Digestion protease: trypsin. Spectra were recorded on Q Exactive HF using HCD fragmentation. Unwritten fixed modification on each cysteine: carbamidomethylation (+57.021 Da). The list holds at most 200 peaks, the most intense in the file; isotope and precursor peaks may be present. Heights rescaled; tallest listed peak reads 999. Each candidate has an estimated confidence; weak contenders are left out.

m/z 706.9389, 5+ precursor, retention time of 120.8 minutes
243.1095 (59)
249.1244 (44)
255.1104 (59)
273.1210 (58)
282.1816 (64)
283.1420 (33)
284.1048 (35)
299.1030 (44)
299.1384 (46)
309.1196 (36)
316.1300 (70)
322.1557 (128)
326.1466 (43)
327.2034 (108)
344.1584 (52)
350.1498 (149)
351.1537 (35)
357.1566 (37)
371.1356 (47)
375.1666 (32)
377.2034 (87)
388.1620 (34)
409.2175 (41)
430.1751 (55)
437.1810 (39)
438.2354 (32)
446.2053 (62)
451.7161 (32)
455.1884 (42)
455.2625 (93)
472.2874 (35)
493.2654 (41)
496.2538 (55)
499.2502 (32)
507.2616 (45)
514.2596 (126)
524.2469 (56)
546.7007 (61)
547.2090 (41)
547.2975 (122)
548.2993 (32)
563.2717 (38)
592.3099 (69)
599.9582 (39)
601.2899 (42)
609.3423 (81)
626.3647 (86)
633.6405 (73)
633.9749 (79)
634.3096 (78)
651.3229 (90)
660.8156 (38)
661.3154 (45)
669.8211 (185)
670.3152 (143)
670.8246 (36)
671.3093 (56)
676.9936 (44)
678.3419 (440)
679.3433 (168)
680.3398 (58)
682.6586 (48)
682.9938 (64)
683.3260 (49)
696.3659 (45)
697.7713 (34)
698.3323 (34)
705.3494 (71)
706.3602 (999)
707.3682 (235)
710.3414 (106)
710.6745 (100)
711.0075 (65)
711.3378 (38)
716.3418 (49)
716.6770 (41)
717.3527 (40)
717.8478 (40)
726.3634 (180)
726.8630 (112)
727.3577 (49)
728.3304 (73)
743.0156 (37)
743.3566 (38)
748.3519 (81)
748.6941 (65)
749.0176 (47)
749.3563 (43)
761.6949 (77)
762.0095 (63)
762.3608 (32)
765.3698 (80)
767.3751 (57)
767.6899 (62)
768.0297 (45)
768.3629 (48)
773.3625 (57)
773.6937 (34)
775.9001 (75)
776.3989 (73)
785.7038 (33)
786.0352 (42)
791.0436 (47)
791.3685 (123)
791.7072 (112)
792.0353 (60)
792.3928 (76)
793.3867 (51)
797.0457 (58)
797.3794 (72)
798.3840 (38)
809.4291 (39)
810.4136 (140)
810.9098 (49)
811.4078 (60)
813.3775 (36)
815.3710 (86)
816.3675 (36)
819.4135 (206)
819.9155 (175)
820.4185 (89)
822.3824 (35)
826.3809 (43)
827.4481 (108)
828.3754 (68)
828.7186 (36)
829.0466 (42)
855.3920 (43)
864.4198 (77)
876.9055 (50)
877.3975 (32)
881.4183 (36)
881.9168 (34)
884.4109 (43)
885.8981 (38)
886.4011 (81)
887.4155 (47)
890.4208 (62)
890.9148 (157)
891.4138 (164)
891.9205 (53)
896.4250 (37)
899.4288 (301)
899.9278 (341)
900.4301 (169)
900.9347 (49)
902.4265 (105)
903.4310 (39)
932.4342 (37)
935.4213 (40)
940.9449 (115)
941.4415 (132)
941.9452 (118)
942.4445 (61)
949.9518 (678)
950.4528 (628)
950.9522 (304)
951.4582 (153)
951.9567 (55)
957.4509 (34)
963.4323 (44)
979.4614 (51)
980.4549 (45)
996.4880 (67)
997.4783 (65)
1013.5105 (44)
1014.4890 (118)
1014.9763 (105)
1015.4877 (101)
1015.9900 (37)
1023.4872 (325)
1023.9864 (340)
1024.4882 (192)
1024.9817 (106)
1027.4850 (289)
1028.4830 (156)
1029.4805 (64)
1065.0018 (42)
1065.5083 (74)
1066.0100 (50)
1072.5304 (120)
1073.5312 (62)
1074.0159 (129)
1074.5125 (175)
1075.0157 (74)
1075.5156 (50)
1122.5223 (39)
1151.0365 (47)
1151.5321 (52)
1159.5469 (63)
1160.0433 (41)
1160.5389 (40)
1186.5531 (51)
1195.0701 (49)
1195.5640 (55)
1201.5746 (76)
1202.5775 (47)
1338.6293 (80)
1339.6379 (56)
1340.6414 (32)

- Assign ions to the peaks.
  949.95 -> y16++, 950.45 -> y16++ isotope, 899.93 -> y15++ isotope, 1023.99 -> y17++ isotope, 1023.49 -> y17++, 950.95 -> y16++ 2nd isotope, 899.43 -> y15++, 819.41 -> y14++, 1024.49 -> y17++ 2nd isotope, 669.82 -> y11++, 726.36 -> y12++, 819.92 -> y14++ isotope, 1074.51 -> y18++ isotope, 900.43 -> y15++ 2nd isotope, 891.41 -> y15-NH3++ isotope, 890.91 -> y15-NH3++, 951.46 -> y16++ 3rd isotope, 810.41 -> b7-NH3+, 941.44 -> y16-H2O++ isotope, 1074.02 -> y18++, 514.26 -> y4+, 1072.53 -> y9+, 1014.49 -> y17-H2O++, 941.95 -> y16-H2O++ 2nd isotope, 940.94 -> y16-H2O++, 726.86 -> y12++ isotope, 327.20 -> b3+, 827.45 -> b7+, 1024.98 -> y17++ 3rd isotope, 1014.98 -> y17-NH3++, 902.43 -> y7+, 455.26 -> b4+, 651.32 -> y5+, 820.42 -> y14++ 2nd isotope, 377.20 -> y3+, 626.36 -> b5+, 609.34 -> b5-NH3+, 765.37 -> y6+, 1338.63 -> y11+, 633.97 -> y16+++ isotope, 634.31 -> y16+++ 2nd isotope, 1201.57 -> y10+, 775.90 -> y13++, 1065.51 -> y18-NH3++, 1075.02 -> y18++ 2nd isotope, 776.40 -> y13++ isotope, 633.64 -> y16+++, 797.38 -> y21+++ isotope, 316.13 -> internal WE, 996.49 -> b8-NH3+, 682.99 -> y17+++ isotope, 1159.55 -> y20++, 1073.53 -> y9+ isotope, 890.42 -> y15-H2O++, 942.44 -> y16-H2O++ 3rd isotope, 243.11 -> internal AGN, 255.11 -> internal GNT-H2O, 273.12 -> internal GNT, 797.05 -> y21+++, 767.38 -> y13-NH3++, 773.36 -> y20+++, 1339.64 -> y11+ isotope, 430.18 -> internal NWE, 496.25 -> y4-H2O+, 1195.56 -> y21++ isotope, 891.92 -> y15-NH3++ 2nd isotope, 1151.53 -> y20-NH3++ isotope, 344.16 -> internal AGNT, 1186.55 -> y21-NH3++, 1066.01 -> y18-NH3++ isotope, 1075.52 -> y18++ 3rd isotope, 900.93 -> y15++ 3rd isotope, 716.34 -> y18+++, 1195.07 -> y21++, 683.33 -> y17+++ 2nd isotope, 682.66 -> y17+++, 1151.04 -> y20-NH3++, 1202.58 -> y10+ isotope, 696.37 -> b6-NH3+, 507.26 -> b8++, 661.32 -> y11-NH3++, 249.12 -> y4-NH3++, 1013.51 -> b8+, 884.41 -> y7-H2O+, 1065.00 -> y18-H2O++, 601.29 -> y10++, 716.68 -> y18+++ isotope, 1160.04 -> y20++ isotope, 717.85 -> y12-NH3++, 1160.54 -> y20++ 2nd isotope, 1122.52 -> y19-NH3++, 809.43 -> b7-H2O+, 599.96 -> y15+++, 903.43 -> y7+ isotope, 563.27 -> b9-NH3++, 660.82 -> y11-H2O++, 388.16 -> internal SNW, 773.69 -> y20+++ isotope, 451.72 -> y7++, 1340.64 -> y11+ 2nd isotope, 438.24 -> b4-NH3+, 499.25 -> y8-H2O++

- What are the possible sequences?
  LNVQK[+43.0058]SNWEAGNTFTCSVLHEGLHNHHTEK
How sure: 90%

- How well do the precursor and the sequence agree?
  Calc. m/z 706.9382, error +1.0 ppm.

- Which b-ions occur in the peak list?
  b3, b4, b5, b7 and b8.

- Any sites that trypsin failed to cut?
  There are none.

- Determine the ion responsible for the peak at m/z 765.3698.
  The peak at m/z 765.3698 is the ion y6+, which here means the last 6 residues (NHHTEK), charge 1+.